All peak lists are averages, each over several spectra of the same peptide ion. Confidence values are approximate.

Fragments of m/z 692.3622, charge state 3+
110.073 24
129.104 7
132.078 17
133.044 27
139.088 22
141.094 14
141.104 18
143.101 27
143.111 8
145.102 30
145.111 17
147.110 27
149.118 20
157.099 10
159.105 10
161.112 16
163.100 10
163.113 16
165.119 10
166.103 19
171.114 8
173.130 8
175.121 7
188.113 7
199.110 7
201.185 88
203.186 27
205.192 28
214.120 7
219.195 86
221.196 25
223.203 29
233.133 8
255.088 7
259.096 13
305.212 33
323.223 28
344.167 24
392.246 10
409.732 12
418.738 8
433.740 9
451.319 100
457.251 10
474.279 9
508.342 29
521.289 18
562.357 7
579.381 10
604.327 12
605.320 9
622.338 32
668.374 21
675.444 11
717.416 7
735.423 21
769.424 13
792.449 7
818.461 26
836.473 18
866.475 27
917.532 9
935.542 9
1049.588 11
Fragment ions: {"133.044": "immonium C(cam)", "305.212": "cleaved tag", "392.246": "b1", "433.740": "y5²⁺", "451.319": "y1", "508.342": "y2", "521.289": "b2", "604.327": "b3-H2O", "605.320": "b3-H2O iso1", "622.338": "b3", "668.374": "y3", "717.416": "b4-H2O", "735.423": "b4", "769.424": "y4", "818.461": "b5-H2O", "836.473": "b5", "866.475": "y5", "917.532": "b6-H2O", "935.542": "b6", "1049.588": "b7"}
Plausible peptides:
1. [+304.2054]-SETITVNC[+57.0215]PTC[+57.0215]GK[+304.2054] (prob. 99%)
Molecular formula: C72[13C]14H147N23[15N]2O29S2 | Calculated monoisotopic mass: 2074.0648 Da | Intensity explained: 35% | Cleavages seen: 12 of 12 | Protein: DNA gyrase inhibitor YacG (yacG, P0A8H8) | Protein positions: 2-14

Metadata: The origin of the sample is Escherichia coli. For these spectra the fragmentation method was HCD.